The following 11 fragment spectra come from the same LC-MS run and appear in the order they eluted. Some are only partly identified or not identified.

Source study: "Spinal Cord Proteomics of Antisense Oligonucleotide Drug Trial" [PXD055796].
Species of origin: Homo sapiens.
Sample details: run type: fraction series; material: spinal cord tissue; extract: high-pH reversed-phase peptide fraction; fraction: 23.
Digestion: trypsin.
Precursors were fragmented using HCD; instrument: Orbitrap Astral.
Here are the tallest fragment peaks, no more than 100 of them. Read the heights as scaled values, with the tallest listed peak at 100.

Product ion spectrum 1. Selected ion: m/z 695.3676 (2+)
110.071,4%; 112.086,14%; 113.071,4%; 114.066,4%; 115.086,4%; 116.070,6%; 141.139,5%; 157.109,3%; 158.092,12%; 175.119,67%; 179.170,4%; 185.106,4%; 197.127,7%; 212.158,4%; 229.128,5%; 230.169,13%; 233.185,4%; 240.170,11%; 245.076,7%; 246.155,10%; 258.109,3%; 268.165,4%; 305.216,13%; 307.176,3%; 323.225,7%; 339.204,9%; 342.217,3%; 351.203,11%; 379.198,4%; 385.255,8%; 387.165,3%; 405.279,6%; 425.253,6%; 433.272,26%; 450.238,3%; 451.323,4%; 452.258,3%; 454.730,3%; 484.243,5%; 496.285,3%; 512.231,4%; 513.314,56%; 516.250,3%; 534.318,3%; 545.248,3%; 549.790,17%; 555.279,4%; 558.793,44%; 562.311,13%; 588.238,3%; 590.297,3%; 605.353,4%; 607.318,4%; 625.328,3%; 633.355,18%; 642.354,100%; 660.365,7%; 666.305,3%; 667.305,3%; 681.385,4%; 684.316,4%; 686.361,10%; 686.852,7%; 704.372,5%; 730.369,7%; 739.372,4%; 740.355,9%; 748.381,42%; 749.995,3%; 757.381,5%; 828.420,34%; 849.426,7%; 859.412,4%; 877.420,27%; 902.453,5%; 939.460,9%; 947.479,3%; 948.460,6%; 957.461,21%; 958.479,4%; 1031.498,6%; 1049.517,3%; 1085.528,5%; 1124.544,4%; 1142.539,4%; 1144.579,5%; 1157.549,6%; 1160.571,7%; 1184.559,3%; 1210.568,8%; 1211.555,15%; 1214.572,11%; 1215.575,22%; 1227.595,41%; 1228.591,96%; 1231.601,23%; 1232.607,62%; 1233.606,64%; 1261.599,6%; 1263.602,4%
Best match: [TMTpro]-QEADEAT[Dehydrated]LAR (0.90)
Bond coverage: 9 of 9
Labelled peaks: y6 642.354; y1 175.119; y5 513.314; b4 748.381; y8 828.420; b5 877.420; b1 433.272; y9 957.461; b3 633.355; Imm-R-NH3 112.086; intact tag 305.216; b2 562.311; y1-NH3 158.092; y2 246.155; prec-H2O^2+ 686.361; y9-H2O 939.460; y7-NH3 740.355; int(AT[Dehydrated]LA) 339.204; int(DE) 245.076; a5 849.426; b4-H2O 730.369; prec-NH3^2+ 686.852; int(T[Dehydrated]L) 197.127; a1 405.279; b6 948.460; b7 1031.498; y4-NH3 425.253; y7 757.381; b8 1144.579; y2-NH3 229.128; y7-H2O 739.372; int(AT[Dehydrated]L) 268.165; a3 605.353; y7^2+ 379.198; b5-H2O 859.412; y3-NH3 342.217; y1-H2O 157.109; y5-NH3 496.285; y6-NH3 625.328; a2 534.318

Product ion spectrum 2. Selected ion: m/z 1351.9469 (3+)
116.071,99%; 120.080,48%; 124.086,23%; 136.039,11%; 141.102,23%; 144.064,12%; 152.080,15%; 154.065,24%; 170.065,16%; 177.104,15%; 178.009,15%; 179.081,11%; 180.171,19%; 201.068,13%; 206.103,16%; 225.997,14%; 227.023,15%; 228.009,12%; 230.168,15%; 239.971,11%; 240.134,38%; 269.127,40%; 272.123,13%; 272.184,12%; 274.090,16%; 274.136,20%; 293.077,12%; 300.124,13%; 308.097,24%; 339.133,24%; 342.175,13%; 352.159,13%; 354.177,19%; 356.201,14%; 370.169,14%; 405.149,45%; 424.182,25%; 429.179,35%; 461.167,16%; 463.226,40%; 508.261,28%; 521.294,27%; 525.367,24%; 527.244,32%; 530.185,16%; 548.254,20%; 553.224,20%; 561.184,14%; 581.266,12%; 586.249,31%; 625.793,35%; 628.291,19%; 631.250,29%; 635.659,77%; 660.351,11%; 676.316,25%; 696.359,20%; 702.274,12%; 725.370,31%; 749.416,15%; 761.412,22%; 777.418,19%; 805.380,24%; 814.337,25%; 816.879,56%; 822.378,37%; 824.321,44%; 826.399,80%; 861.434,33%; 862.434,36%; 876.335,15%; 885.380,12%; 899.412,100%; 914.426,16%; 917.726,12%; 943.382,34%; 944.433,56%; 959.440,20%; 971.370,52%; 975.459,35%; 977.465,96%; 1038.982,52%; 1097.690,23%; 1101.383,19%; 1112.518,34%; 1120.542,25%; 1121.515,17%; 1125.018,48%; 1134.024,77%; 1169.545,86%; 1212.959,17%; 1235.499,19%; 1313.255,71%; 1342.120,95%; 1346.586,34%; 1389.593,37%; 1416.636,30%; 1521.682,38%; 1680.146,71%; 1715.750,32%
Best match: [TMTpro]-NAGNAEDPHTETQQPEATAAATSNPSSMTDTPGNPAAP at M+1 (0.55)
Labelled peaks: b14^2+ 899.412; y1 116.071; b20^2+ 1169.545; b19^2+ 1134.024; b17-H2O^2+ 1038.982; b19-H2O^2+ 1125.018; y3-H2O 240.134; b6 isotope 862.434; b6 861.434; y18 1715.750; b7-NH3 959.440; int(QQP) 354.177; int(TPGN) 370.169; int(PSS) 272.123

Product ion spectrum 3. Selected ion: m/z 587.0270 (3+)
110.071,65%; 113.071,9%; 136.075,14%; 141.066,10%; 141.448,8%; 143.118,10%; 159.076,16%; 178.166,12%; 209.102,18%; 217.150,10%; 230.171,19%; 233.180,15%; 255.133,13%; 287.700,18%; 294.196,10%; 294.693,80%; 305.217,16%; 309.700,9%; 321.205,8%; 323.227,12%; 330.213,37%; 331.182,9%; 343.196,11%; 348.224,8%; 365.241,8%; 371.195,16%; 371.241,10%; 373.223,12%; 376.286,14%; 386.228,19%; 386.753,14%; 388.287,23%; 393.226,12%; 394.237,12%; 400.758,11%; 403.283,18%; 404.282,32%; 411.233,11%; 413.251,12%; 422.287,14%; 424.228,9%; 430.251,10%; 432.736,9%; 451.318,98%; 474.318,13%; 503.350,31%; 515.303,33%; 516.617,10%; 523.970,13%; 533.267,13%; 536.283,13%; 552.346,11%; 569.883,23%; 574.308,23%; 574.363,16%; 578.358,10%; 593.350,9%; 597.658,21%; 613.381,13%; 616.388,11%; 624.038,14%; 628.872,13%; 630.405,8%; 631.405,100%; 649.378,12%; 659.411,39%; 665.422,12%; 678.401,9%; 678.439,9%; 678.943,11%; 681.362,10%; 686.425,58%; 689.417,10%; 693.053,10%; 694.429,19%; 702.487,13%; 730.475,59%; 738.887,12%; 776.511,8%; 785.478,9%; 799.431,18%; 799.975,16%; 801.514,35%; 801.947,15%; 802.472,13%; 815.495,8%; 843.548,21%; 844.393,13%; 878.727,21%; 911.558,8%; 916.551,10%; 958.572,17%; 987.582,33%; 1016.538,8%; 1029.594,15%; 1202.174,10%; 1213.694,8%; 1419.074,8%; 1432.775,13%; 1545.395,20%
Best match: [TMTpro]-VVAGVAN[Deamidated]ALAHK[TMTpro] (0.99)
Bond coverage: 11 of 11
Labelled peaks: b4 631.405; y1 451.318; y2^2+ 294.693; Imm-H 110.071; b5 730.475; y3 659.411; y3^2+ 330.213; b6 801.514; y7^2+ 515.303; b8 987.582; b1 404.282; b2 503.350; y5 843.548; int(AH) 209.102; y6 958.572; int(AN[Deamidated]AL) 371.195; y7 1029.594; a1 376.286; y4^2+ 386.753; y10^2+ 628.872; a5 702.487; int(ALAH) 393.226; b7 916.551; y11^2+ 678.401; y9^2+ 593.350

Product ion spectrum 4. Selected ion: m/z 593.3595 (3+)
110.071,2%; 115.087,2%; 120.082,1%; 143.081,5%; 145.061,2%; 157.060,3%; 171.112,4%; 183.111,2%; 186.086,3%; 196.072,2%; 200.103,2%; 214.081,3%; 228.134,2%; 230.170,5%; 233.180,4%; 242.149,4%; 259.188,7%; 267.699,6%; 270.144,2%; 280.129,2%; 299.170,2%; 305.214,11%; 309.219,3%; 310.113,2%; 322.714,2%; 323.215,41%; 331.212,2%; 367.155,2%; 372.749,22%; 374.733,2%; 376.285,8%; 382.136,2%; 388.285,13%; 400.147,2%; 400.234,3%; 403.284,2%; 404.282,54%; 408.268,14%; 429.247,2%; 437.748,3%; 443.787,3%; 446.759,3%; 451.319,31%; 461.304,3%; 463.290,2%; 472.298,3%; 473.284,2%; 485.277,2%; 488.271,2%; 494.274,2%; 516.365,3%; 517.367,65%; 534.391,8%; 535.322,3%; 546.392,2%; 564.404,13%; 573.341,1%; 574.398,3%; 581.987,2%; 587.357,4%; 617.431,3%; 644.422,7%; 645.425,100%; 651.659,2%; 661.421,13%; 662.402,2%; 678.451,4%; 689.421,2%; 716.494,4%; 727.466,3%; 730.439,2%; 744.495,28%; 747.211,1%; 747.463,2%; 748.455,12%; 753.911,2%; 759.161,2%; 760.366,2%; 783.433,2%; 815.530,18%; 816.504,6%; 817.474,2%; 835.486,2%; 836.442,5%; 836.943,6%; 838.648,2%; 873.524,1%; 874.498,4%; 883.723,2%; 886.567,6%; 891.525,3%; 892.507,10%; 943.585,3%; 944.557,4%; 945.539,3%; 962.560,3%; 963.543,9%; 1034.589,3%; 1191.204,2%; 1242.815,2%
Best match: [TMTpro]-VIQVAAGSSN[Ammonia-loss]LK[TMTpro] (0.70)
Labelled peaks: b3 645.425; b2 517.367; b1 404.282; y1 451.319; b4 744.495; b5 815.530; y2 564.404; y3 661.421; y4 748.455; intact tag 305.214; y6 892.507; y7 963.543; a1 376.285; b6 886.567; int(AA) 143.081; y6-H2O 874.498; int(VA) 171.112; int(IQ) 242.149; a4 716.494; prec-H2O^3+ 587.357; b7 943.585; y6^2+ 446.759; y8 1034.589; a3 617.431; y6-H2O^2+ 437.748; y7-H2O 945.539; b4-NH3 727.466; int(GS) 145.061; y4-H2O 730.439; int(AA-CO) 115.087; y4^2+ 374.733; int(QV) 228.134; y5 835.486; y2-H2O 546.392; y5-H2O 817.474; int(AAG) 200.103; y3^2+ 331.212; int(QVA) 299.170

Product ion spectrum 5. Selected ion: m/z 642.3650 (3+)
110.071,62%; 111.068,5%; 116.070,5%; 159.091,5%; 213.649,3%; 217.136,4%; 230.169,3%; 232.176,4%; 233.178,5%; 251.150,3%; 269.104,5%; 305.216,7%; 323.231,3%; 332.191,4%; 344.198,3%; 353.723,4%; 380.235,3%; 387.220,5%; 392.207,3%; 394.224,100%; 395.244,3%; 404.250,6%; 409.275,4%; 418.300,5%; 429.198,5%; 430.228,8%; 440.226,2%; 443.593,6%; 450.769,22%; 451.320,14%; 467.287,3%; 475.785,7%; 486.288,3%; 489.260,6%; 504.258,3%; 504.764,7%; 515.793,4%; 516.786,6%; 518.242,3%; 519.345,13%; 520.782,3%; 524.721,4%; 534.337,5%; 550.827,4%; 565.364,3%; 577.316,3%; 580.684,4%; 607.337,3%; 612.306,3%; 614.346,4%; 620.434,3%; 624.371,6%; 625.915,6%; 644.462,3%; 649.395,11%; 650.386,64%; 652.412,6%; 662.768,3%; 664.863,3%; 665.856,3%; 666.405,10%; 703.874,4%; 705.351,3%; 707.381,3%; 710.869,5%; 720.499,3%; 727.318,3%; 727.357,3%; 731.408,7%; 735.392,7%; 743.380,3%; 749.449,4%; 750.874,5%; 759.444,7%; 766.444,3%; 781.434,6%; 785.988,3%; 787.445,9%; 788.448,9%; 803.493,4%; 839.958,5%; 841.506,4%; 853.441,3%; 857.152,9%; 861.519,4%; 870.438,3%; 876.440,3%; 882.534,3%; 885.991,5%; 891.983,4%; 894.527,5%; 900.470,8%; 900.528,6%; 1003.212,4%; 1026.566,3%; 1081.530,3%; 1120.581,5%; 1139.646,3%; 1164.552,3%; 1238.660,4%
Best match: [TMTpro]-TIMHLMIN[Deamidated]NTK[TMTpro] (0.95)
Bond coverage: 8 of 10
Labelled peaks: b4^2+ 394.224; b3 650.386; Imm-H 110.071; b5^2+ 450.769; y1 451.320; b2 519.345; y3 666.405; b4 isotope 788.448; b4 787.445; intact tag 305.216; y6-NH3^2+ 504.764; a4 759.444; b5 900.528; y4 781.434; y5 894.527; int(MH) 269.104; y9^2+ 703.874; int(HL) 251.150

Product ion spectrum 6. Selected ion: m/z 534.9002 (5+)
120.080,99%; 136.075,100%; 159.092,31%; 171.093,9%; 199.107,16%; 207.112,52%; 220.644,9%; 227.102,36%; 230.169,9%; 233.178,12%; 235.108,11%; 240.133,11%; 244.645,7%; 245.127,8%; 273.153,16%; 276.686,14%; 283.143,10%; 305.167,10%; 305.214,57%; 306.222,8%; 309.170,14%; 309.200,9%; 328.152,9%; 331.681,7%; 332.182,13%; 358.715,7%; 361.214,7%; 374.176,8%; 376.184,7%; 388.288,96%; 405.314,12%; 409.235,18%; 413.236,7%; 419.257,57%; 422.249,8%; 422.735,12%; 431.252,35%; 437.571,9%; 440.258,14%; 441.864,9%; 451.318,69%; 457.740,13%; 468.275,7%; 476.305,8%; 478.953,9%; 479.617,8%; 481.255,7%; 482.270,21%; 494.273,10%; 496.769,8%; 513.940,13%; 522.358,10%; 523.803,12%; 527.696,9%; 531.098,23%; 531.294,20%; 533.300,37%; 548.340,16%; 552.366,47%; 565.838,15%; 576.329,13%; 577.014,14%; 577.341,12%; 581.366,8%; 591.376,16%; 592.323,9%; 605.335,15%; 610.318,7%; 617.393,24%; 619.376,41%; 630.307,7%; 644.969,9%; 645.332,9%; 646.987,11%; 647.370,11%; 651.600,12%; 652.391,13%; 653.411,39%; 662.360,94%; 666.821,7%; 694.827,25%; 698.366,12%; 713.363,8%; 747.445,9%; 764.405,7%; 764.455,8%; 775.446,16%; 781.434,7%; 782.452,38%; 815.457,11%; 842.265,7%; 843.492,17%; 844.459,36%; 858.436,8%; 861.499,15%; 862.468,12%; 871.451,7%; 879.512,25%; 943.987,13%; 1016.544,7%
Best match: [TMTpro]-NWGLSFYADK[TMTpro]PETTK[TMTpro] at M+1 (0.99)
Bond coverage: 10 of 14
Labelled peaks: Imm-Y 136.075; Imm-F 120.080; b3 662.360; y1 451.318; b1 419.257; intact tag 305.214; int(SF-CO) 207.112; y2 552.366; int(ADK[TMTpro]) 619.376; y3 653.411; y4 782.452; int(PE) 227.102; b5-H2O 844.459; y5-H2O^2+ 431.252; Imm-W 159.092; y5 879.512; prec-H2O^5+ 531.098; prec-NH3^5+ 531.294; b4 775.446; int(PE-CO) 199.107; y5-H2O 861.499; b2 605.335; y2^2+ 276.686; y5^2+ 440.258; b5 862.468; a2 577.341; int(SF) 235.108; a4 747.445; b3-NH3 645.332; int(PET) 328.152; y4-H2O 764.455

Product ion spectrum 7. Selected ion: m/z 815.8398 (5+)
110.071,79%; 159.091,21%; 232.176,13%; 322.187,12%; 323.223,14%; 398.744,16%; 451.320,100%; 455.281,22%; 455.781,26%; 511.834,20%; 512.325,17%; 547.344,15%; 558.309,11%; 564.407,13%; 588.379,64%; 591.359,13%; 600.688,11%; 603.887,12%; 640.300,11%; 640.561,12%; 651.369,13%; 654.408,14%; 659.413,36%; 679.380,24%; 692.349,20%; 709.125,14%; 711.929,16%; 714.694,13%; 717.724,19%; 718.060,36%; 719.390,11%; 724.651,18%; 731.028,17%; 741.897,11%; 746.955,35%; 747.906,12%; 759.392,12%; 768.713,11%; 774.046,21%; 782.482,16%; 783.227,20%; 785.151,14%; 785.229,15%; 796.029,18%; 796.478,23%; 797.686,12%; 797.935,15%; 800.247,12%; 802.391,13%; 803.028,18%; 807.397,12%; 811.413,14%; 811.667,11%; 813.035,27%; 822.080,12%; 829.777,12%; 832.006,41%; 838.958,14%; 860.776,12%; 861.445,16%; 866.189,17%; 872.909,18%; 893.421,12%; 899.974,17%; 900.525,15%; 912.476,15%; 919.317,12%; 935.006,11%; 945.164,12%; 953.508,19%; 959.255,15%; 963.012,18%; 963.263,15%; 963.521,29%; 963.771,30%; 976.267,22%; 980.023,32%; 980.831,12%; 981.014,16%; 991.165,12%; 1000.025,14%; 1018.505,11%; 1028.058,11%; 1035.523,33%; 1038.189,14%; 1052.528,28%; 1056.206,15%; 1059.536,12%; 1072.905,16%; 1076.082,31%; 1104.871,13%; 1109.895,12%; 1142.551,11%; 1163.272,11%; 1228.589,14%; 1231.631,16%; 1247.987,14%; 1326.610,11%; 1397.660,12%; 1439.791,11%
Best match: [TMTpro]-K[TMTpro]VADALTNAVAHVDDM[Oxidation]PNALSALSDLHAHK[TMTpro], carrying a sodium ion in place of a proton (+21.982 Da) at an undetermined site (0.80); alternatively [TMTpro]-K[TMTpro]VADALTNAVAHVDDMP[Oxidation]NALSALSDLHAHK[TMTpro] with a sodium ion in place of a proton (+21.982 Da); the site is not settled (0.10)
Labelled peaks (best match): y1 451.320; Imm-H 110.071; y2 588.379; b11^2+ 832.006; b15^3+ isotope 718.060; y3 659.413; b9^2+ 746.955; b15^2+ 1076.082; y15^2+ isotope 963.521; b14^3+ 679.380; y4 796.478; y5^2+ 455.281; b4^2+ 511.834; b15^3+ 717.724; y15^2+ 963.012; y4^2+ 398.744; b12^2+ 900.525; b25^3+ 1056.206; b5^2+ 547.344; b7^2+ 654.408; b19^3+ 860.776; y18^3+ 759.392; b6^2+ 603.887; int(LHA) 322.187; y26^3+ 1018.505; b12^3+ 600.688; b28^3+ 1163.272

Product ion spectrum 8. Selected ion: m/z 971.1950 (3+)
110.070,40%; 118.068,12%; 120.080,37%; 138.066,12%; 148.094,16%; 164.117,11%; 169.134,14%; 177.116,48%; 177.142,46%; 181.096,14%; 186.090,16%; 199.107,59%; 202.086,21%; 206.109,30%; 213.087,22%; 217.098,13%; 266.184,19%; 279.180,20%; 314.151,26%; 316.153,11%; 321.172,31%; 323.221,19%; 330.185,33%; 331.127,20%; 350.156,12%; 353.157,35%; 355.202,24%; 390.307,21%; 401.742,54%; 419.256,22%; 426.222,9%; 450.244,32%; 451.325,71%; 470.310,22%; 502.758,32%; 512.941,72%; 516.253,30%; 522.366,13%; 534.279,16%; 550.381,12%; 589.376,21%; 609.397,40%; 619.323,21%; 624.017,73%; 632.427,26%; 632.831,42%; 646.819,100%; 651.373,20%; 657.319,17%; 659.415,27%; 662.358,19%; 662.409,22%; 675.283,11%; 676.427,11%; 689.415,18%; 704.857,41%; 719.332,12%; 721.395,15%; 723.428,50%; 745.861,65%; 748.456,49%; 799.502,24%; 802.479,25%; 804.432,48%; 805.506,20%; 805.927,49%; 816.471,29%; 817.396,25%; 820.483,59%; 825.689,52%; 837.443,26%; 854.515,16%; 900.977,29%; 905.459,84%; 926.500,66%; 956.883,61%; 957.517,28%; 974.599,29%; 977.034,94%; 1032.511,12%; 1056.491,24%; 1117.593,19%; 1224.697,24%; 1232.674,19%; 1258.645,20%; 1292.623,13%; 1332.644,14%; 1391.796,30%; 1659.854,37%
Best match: [TMTpro]-FDHGAEAIM[Oxidation]PTIFNLIPNSAK[TMTpro] at M+1 (0.60)
Labelled peaks: b9^2+ 646.819; y1 451.325; b11^2+ 745.861; y5 820.483; y5-H2O^2+ 401.742; y4 723.428; y3 609.397; Imm-H 110.070; Imm-F 120.080; y5-H2O 802.479; b9 1292.623; y2 522.366; b7 1032.511

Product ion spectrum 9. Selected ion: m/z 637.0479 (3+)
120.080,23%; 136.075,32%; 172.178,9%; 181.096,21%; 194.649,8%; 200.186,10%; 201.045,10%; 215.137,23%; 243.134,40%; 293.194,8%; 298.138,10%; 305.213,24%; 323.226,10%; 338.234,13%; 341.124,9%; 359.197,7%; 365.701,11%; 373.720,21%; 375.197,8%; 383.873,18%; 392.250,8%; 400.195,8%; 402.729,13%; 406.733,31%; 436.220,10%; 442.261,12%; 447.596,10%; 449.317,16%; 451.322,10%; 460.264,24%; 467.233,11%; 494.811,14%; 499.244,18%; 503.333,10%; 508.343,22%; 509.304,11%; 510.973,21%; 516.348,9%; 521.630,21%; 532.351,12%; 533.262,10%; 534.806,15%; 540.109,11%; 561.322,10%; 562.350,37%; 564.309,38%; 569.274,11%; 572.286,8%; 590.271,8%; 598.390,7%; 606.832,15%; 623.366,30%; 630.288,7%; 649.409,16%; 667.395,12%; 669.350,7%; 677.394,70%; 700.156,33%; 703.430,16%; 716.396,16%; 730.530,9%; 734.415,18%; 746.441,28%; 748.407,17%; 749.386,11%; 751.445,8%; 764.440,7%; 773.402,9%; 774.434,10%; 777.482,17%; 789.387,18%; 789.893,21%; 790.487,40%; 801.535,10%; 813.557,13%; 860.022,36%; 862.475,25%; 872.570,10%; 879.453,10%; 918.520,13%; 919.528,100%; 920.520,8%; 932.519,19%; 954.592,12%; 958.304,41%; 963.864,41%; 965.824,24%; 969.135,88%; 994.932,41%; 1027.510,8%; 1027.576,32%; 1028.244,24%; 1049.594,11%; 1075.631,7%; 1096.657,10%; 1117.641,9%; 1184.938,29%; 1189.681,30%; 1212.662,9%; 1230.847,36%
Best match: [TMTpro]-MQLLEIITTE[Dehydrated]K[TMTpro] (0.65); alternatively [TMTpro]-MQLLEIIT[Dehydrated]TEK[TMTpro] (0.15); alternatively [TMTpro]-MQLLEIITT[Dehydrated]EK[TMTpro] (0.15)
Labelled peaks (best match): b5 919.528; b3 677.394; b4 790.487; b2 564.309; y2 562.350; y4-H2O 746.441; intact tag 305.213; y4-H2O^2+ 373.720; a3 649.409; y1 451.322; y4 764.440

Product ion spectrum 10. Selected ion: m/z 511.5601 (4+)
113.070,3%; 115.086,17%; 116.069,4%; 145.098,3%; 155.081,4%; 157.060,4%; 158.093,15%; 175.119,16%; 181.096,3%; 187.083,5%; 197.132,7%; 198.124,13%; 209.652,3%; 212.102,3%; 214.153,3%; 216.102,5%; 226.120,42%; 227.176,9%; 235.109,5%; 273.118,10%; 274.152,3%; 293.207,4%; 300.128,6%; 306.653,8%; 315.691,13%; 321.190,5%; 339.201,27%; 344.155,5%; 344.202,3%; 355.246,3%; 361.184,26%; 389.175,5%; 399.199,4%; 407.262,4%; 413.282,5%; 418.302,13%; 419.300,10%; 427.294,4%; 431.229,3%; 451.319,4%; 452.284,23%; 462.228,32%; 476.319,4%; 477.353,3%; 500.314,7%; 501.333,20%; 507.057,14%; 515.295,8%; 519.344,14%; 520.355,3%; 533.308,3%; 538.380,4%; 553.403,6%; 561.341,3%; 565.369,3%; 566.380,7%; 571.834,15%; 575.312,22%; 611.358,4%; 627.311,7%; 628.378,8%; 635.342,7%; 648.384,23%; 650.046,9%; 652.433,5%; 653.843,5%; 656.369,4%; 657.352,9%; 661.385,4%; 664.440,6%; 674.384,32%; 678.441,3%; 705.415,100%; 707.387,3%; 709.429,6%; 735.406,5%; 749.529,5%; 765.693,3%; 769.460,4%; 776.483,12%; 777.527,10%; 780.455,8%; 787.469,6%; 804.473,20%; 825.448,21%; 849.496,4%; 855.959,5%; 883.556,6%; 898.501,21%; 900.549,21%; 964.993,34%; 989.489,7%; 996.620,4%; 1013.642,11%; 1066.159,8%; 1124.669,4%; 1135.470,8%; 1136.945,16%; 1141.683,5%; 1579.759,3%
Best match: [TMTpro]-ITEGVPQLLIVLTADR at M+1 (0.99)
Bond coverage: 14 of 15
Labelled peaks: b4 705.415; int(PQ) 226.120; y4 462.228; y6 674.384; int(PQL) 339.201; y3 361.184; b3 648.384; int(PQLL) 452.284; y5 575.312; y8 900.549; b2-H2O 501.333; b5 804.473; y1 175.119; y1-NH3 158.093; b2 519.344; prec-NH3^4+ 507.057; b1 418.302; int(PQ-CO) 198.124; a5 776.483; y9 1013.642; y2-NH3 273.118; y6-NH3 657.352; int(LL) 227.176; y7 787.469; int(PQLLIV) 664.440; y10 1141.683; y3-NH3 344.155; y6-H2O 656.369; b8-H2O 1124.669; int(IVLT) 427.294; y9-NH3 996.620; y7-H2O 769.460; y11-NH3^2+ 611.358; int(PQLLI) 565.369; y3^2+ 181.096

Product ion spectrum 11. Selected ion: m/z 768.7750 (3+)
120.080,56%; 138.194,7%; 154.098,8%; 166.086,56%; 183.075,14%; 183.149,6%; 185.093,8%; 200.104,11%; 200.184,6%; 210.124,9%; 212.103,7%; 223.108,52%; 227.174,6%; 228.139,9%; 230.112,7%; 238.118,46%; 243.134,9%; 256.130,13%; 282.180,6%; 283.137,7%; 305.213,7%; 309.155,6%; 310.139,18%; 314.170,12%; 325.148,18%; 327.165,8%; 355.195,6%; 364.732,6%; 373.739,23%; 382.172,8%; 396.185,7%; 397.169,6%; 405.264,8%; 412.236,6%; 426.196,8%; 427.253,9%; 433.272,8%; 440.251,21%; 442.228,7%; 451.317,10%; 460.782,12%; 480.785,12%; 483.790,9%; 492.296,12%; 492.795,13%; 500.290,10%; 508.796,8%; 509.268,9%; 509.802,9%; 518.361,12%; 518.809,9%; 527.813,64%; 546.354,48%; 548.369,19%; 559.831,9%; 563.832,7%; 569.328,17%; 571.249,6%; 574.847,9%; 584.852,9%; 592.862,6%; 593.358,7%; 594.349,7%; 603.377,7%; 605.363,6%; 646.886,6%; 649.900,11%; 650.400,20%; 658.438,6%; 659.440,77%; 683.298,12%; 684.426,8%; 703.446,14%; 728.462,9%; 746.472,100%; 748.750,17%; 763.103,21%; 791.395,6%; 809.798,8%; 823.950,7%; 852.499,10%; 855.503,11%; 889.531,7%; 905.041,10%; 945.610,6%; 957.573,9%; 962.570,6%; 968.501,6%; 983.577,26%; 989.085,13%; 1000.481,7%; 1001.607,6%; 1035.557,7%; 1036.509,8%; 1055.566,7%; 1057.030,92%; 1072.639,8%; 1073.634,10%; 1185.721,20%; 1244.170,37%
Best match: [TMTpro]-QLLSPGTALILLEAQAASGF (0.99)
Bond coverage: 10 of 19; Peptide ends: one end was not made by the enzyme
Labelled peaks: b4 746.472; b3 659.440; Imm-F 120.080; y1 166.086; y2 223.108; b2 546.354; int(PGT-H2O) 238.118; b7-H2O 983.577; prec-NH3^3+ 763.103; int(PGTAL) 440.251; b9 1185.721; y3 310.139; int(PGT) 256.130; int(LEA) 314.170; a2 518.361; b8 isotope 1073.634; int(LLEA) 427.253; b4-H2O 728.462; b1 433.272; int(PGTA) 327.165; b8 1072.639; int(GTA) 230.112; int(GTA-H2O) 212.103; int(LEAQ) 442.228; intact tag 305.213; int(LSPG) 355.195; b7 1001.607